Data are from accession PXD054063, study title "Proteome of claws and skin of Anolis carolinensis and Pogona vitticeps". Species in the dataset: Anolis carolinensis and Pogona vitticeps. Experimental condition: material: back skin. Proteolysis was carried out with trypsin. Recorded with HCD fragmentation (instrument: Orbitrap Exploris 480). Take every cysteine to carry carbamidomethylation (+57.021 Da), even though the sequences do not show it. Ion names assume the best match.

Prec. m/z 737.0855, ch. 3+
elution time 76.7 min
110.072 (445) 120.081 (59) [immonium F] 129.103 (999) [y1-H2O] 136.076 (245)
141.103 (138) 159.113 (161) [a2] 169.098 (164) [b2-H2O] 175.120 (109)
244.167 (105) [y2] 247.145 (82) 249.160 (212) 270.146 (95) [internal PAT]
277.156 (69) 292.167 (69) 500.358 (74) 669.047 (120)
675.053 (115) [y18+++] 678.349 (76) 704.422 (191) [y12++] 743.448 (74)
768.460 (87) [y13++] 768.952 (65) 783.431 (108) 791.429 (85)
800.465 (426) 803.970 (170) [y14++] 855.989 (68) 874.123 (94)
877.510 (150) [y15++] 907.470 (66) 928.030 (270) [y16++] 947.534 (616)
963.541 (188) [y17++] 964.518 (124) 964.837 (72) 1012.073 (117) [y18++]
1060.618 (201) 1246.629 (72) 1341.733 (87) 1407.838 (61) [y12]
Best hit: SVPATFAQPVTIREIVQQPK
Posterior probability: 0.90
Modified residues: none | Formula: C100H165N27O29 | Monoisotopic mass: 2208.2267 Da | Cleavages seen: 8 of 19 | Protein: Myosin-binding protein C, fast-type isoform X1 (MYBPC2, A0A6J0UT60) | Measured neutral mass: 2208.235 Da